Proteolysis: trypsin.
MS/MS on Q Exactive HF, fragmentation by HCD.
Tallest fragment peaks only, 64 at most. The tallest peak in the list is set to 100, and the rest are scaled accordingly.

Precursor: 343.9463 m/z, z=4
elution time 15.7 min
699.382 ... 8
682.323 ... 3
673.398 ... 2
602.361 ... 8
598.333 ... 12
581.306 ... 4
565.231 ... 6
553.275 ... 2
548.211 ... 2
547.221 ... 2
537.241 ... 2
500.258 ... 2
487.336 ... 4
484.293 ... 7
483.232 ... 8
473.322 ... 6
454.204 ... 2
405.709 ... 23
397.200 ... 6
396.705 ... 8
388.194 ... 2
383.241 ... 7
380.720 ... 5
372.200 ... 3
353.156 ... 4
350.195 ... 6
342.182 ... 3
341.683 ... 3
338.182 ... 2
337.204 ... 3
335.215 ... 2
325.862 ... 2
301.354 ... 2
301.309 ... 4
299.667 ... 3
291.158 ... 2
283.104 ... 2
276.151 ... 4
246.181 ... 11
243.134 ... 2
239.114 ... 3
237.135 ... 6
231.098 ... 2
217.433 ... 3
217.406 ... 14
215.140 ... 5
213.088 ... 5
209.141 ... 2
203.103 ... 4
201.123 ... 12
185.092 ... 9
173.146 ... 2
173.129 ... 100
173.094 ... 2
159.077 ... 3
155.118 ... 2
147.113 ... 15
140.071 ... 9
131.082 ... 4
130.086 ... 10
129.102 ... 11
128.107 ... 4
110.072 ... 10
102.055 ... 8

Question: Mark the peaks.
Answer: 147.113: y1; 246.181: y2; 129.102: y1-H2O; 130.086: y1-NH3; 102.055: imm. E; 602.361: y5; 483.232: b4-NH3; 473.322: y4; 380.720: y7++; 372.200: b3; 341.683: b6-H2O++; 337.204: y6++; 500.258: b4; 673.398: y6

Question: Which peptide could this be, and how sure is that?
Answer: QRSQISAEARVK
Assignment confidence: high

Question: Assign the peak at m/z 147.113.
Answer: m/z 147.113 is assigned as y1, that is, the last residue (K), charge 1+.